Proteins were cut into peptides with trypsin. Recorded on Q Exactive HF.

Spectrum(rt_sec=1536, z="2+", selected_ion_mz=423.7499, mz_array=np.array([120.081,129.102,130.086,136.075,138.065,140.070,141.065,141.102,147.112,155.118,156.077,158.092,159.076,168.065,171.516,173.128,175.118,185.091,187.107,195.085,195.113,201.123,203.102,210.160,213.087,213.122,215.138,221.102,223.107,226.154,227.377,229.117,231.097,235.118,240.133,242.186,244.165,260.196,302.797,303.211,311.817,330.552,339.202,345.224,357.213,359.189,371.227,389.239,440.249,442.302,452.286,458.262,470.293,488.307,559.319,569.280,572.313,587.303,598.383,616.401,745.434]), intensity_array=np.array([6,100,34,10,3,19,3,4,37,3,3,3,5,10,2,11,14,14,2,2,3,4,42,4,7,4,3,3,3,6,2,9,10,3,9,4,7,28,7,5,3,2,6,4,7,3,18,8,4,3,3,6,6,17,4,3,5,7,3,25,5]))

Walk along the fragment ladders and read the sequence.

Neutral mass 845.485 Da (precursor m/z 423.7499, 2+).

y series, C-terminal end first, starting from the mass of water plus a proton (19.018):
y1 147.112: +128.094 = K
y2 260.196: +113.084 = L/I
y3 389.239: +129.043 = E
y4 488.307: +99.068 = V
y5 616.401: +128.094 = K
MH+ - last y ion: 230.09 = a gap consistent with E + T, or M + V

b series, N-terminal end first, starting from the mass of a proton (1.007):
b2 231.097: +230.090 = a gap consistent with E + T, or M + V
b3 359.189: +128.092 = K
b4 458.262: +99.073 = V
b5 587.303: +129.041 = E
Step from the final b ion to the whole peptide (MH+ - H2O): 241.18 = a gap consistent with K + L/I

What the steps support is {230.090}KVELK; they leave the rest open. Any L could be I.

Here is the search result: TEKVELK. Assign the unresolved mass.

230.090 = TE (calculated 230.090)
Its calculated mass is 845.486 Da, and the precursor gives 845.485.

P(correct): 99%
Fragment annotation:
  129.102 y1-18
  130.086 y1-17
  147.112 y1
  201.123 VE-28 internal
  203.102 a2
  213.087 b2-18
  229.117 VE internal
  231.097 b2
  242.186 y2-18
  260.196 y2
  339.202 EKV-18 internal
  357.213 EKV internal
  359.189 b3
  371.227 y3-18
  389.239 y3
  440.249 b4-18
  458.262 b4
  470.293 y4-18
  488.307 y4
  587.303 b5
  616.401 y5